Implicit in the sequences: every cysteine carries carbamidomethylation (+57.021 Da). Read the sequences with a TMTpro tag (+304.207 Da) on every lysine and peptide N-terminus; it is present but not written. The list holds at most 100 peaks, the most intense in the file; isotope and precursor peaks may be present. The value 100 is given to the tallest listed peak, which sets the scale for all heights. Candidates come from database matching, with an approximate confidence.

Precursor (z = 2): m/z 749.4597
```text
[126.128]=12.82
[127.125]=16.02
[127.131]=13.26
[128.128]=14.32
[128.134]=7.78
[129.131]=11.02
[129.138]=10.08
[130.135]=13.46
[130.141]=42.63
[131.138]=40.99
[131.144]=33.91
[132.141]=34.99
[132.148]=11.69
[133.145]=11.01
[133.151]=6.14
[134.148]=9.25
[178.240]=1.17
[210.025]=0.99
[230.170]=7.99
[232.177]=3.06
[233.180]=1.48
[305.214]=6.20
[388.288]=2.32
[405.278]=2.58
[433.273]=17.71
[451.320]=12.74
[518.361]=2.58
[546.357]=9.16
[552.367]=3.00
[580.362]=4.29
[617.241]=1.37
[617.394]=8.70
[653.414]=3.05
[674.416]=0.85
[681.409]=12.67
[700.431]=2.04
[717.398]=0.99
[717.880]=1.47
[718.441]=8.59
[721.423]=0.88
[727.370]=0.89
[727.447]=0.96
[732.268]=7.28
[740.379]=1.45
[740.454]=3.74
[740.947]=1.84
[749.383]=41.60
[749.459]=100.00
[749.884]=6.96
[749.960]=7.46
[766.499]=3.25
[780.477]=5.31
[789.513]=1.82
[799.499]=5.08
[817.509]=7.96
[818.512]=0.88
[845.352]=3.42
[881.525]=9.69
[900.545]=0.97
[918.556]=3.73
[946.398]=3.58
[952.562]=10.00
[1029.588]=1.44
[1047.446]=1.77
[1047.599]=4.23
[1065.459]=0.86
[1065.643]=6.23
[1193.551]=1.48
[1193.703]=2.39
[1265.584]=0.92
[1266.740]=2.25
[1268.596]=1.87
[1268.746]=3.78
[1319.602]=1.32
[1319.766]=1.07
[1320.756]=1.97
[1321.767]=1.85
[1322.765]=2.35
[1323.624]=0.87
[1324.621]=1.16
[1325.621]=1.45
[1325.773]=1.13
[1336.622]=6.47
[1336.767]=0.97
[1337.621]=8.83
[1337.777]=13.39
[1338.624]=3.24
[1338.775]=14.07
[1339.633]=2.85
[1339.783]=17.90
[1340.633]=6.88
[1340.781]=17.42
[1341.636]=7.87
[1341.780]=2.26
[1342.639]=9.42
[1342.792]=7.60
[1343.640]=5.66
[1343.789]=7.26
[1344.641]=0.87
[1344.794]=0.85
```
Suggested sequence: QIATVTEK
Match confidence: very high
PTMs: only the fixed ones
Elemental formula: C54[13C]14H118N12[15N]4O20
Precursor mass error: -0.7 ppm
Bonds covered: 7 of 7
Protein: Proteasome subunit beta type-4 (PSMB4, P28070)
Position in protein: 233-240
Taxon: Homo sapiens
Termini: one end was not made by the enzyme
Order not shown by the fragments: none
Fragment assignments: reporter 126.13, reporter 127.13, reporter 127.13, reporter 128.13, reporter 128.13, reporter 129.13, reporter 129.14, reporter 130.14, reporter 130.14, reporter 131.14, reporter 131.14, reporter 132.14, reporter 132.15, reporter 133.15, reporter 133.15, reporter 134.15, whole tag 305.21, a1+ 405.28, b1+ 433.27, y1+ 451.32, a2+ 518.36, b2+ 546.36, y2+ 580.36, b3+ 617.39, y3+ 681.41, b4-H2O+ 700.43, b4+ 718.44, prec-H2O++ 740.45, prec++ 749.46, prec++ 13C 749.96, y4+ 780.48, a5+ 789.51, b5-H2O+ 799.50, b5+ 817.51, b5+ 13C 818.51, y5+ 881.53, b6-H2O+ 900.55, b6+ 918.56, y6+ 952.56, b7-H2O+ 1029.59, b7+ 1047.60, y7+ 1065.64

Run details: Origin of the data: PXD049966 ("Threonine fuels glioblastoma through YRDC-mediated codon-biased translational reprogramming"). Sample from Homo sapiens. The protein sample was treated with trypsin for digestion. Spectra were acquired by HCD fragmentation; the instrument was Orbitrap Fusion Lumos.